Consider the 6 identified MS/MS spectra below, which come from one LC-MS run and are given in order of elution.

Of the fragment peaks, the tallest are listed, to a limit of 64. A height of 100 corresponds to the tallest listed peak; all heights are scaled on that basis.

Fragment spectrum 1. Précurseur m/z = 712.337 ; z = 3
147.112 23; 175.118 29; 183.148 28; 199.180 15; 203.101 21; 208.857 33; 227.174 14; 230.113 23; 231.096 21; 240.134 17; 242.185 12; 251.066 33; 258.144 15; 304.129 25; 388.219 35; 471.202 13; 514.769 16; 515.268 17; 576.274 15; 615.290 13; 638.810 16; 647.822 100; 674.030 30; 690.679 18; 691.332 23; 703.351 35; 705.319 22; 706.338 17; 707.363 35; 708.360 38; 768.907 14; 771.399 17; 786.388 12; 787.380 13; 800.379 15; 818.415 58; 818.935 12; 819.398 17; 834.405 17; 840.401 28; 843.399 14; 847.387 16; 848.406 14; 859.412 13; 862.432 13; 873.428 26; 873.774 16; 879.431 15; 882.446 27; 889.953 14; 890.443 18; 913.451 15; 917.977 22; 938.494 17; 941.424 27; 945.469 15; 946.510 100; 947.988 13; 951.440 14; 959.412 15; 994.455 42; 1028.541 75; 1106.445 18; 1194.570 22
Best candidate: FNTHETQTM[+15.9949]PIIEHYEK picked at isotope +1 (98%)
Calculated monoisotopic mass: 2132.9837 Da; Cleavages seen: 8 of 16; Neutral mass: 2133.989 Da (M+1 peak)
Peak assignments: 147.112: y1; 258.144: y2-H2O; 471.202: b8-H2O²⁺; 514.769: y8²⁺; 515.268: y8²⁺+i; 576.274: y4; 638.810: y10²⁺; 705.319: y5; 706.338: precursor-NH3³⁺; 800.379: y6-H2O; 818.415: y6; 848.406: b14²⁺; 941.424: b8-H2O; 959.412: b8; 994.455: b16²⁺; 1028.541: y8; 1106.445: b9

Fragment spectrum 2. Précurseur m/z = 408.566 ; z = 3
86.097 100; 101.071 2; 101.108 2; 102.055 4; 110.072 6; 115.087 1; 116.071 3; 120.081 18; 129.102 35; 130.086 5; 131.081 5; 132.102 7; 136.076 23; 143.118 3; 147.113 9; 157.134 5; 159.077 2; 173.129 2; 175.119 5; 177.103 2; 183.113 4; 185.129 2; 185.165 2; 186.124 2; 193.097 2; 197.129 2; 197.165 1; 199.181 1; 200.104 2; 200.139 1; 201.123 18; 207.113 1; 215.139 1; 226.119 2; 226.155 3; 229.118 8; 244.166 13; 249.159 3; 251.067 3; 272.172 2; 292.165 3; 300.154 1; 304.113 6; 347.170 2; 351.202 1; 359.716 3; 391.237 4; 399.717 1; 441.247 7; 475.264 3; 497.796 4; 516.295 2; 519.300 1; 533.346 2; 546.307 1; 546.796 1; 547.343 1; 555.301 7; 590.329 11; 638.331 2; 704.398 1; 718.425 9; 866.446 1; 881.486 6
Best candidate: IDLYKAQFPK picked at isotope +1 (99%)
Calculated monoisotopic mass: 1221.6758 Da; Cleavages seen: 9 of 9; Neutral mass: 1222.676 Da (M+1 peak)
Peak assignments: 86.097: imm. L/I; 101.071: imm. Q; 101.108: imm. K; 120.081: imm. F; 129.102: y1-H2O; 130.086: y1-NH3; 136.076: imm. Y; 147.113: y1; 200.104: int. AQ; 200.139: int. KA; 201.123: a2; 226.155: y2-H2O; 229.118: b2; 244.166: y2; 292.165: int. YK; 347.170: int. AQF; 351.202: y6-NH3²⁺; 359.716: y6²⁺; 391.237: y3; 441.247: y7²⁺; 475.264: int. KAQF; 555.301: y9²⁺; 590.329: y5; 704.398: b6; 718.425: y6; 881.486: y7

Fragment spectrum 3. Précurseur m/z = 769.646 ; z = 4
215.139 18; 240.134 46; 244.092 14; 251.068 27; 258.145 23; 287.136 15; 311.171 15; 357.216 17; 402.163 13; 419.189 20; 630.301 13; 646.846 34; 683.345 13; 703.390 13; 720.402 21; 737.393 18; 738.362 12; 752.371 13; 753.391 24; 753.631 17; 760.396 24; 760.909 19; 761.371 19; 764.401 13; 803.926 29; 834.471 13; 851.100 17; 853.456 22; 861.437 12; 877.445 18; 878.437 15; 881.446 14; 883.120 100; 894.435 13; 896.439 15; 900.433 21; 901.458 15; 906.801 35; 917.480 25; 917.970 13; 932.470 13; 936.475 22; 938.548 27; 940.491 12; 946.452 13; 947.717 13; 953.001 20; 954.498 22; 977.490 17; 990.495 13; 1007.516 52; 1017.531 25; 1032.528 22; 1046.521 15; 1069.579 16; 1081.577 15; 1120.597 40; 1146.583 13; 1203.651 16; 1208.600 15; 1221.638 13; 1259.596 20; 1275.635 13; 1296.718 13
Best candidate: ASVVAPSGDEKEAQVSNLGGGNFAIRFTPR picked at isotope +1 (99%)
Calculated monoisotopic mass: 3073.5581 Da; Cleavages seen: 15 of 29; Neutral mass: 3074.555 Da (M+1 peak)
Peak assignments: 240.134: b3-H2O; 258.145: b3; 357.216: b4; 646.846: y12²⁺; 703.390: y13²⁺; 764.401: y21³⁺; 803.926: y15²⁺; 853.456: y16²⁺; 883.120: y25³⁺; 901.458: b27³⁺; 906.801: y26³⁺; 917.480: y17²⁺; 953.001: y18²⁺; 977.490: b21²⁺; 1017.531: y19²⁺; 1081.577: y20²⁺; 1275.635: y24²⁺

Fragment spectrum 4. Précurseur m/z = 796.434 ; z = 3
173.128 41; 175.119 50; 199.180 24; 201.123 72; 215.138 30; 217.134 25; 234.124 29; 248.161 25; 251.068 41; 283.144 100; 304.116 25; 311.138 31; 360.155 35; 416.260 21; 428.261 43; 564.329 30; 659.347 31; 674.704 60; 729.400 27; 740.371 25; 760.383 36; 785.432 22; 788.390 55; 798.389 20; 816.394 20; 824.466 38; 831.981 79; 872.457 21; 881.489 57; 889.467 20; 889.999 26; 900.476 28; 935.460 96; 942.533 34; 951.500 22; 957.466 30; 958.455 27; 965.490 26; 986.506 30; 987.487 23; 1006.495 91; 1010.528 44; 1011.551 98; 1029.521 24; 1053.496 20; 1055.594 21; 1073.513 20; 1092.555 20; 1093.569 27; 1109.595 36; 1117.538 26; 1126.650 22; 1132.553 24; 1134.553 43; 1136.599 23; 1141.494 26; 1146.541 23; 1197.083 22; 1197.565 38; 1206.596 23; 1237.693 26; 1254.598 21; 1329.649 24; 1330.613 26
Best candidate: ISYPFDPTKVKVEGPGIEPGVR picked at isotope +2 (99%)
Calculated monoisotopic mass: 2384.2740 Da; Cleavages seen: 11 of 21; Neutral mass: 2386.280 Da (M+2 peak)
Peak assignments: 173.128: a2; 175.119: y1; 201.123: b2; 360.155: int. PFD; 428.261: y4; 674.704: y19³⁺; 824.466: y8; 831.981: y16²⁺; 881.489: y9; 1010.528: y10; 1011.551: y19²⁺; 1109.595: y11; 1136.599: y21²⁺; 1237.693: y12

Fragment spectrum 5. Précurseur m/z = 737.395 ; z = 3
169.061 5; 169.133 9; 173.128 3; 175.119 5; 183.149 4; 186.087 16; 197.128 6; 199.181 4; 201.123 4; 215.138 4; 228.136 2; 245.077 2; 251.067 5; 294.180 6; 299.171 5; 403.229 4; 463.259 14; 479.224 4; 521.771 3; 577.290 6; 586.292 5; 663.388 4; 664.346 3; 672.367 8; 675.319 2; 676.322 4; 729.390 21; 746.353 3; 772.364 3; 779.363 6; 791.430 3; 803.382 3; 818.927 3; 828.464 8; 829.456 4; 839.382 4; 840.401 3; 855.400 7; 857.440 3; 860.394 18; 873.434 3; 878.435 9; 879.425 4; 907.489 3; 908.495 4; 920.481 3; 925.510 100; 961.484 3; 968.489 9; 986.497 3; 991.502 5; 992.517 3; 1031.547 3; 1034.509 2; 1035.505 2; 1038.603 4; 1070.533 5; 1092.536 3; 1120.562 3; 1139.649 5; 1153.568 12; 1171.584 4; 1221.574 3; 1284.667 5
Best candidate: GQICKDTGGPITIPVGPETLGR picked at isotope +1 (90%)
Neutral mass: 2209.163 Da (M+1 peak)
Peak assignments: 169.061: b2-NH3; 169.133: int. PV-CO; 175.119: y1; 186.087: b2; 197.128: int. PV; 215.138: int. IT; 299.171: b3; 463.259: y9²⁺; 479.224: b10²⁺; 577.290: b12-H2O²⁺; 586.292: b12²⁺; 672.367: y6; 729.390: y7; 746.353: b7; 803.382: b8; 828.464: y8; 860.394: b9; 907.489: y9-H2O; 908.495: y9-NH3; 925.510: y9; 1038.603: y10; 1070.533: b11; 1139.649: y11; 1153.568: b12-H2O; 1171.584: b12; 1284.667: b13

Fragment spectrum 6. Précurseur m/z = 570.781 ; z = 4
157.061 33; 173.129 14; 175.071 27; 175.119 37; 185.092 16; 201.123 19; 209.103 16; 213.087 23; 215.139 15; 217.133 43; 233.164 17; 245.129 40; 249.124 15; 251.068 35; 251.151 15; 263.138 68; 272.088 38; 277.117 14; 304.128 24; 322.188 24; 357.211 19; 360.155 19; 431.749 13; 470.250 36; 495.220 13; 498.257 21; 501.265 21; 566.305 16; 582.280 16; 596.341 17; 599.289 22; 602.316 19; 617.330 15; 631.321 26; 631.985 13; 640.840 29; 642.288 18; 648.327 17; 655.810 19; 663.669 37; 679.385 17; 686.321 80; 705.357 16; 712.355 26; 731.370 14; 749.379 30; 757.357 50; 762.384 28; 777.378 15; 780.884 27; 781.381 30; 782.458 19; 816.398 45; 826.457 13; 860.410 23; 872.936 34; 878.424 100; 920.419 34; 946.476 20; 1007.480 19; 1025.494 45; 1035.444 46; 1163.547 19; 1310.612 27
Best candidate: SSDPFIAHLFKDYASESHAR picked at isotope +2 (99%)
Calculated monoisotopic mass: 2277.0814 Da; Cleavages seen: 16 of 19; Neutral mass: 2279.095 Da (M+2 peak)
Peak assignments: 157.061: b2-H2O; 175.071: b2; 175.119: y1; 185.092: int. DP-CO; 209.103: int. AH; 213.087: int. DP; 217.133: int. PF-CO; 245.129: int. PF; 251.151: int. HL; 272.088: b3-H2O; 322.188: int. IAH; 360.155: int. DPF; 470.250: y4; 566.305: int. PFIAH; 582.280: y10²⁺; 599.289: y5; 631.321: y16³⁺; 655.810: y11²⁺; 663.669: y17³⁺; 686.321: y6; 712.355: y12²⁺; 757.357: y7; 780.884: y13²⁺; 781.381: y13²⁺+i; 816.398: y14²⁺; 872.936: y15²⁺; 920.419: y8; 946.476: y16²⁺; 1035.444: y9; 1163.547: y10; 1310.612: y11

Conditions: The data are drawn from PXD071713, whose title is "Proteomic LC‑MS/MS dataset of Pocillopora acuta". Sampled organism(s): Pocillopora acuta. The study asks which coral proteins change at the onset of metamorphosis, from swimming planula to the metamorphosis-committed settler (stage 4). Pools of larvae from distinct brooding Pocillopora acuta parent colonies were sampled at both stages to consider maternal carry-over effects. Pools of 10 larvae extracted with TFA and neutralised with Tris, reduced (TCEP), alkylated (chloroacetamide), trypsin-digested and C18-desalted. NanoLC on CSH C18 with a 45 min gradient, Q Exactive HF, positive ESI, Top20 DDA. Experimental condition: material: whole larvae (pool of 10); time: planula larva. Proteolysis was carried out with trypsin. The instrument in this experiment was Q Exactive HF; ions were fragmented by HCD.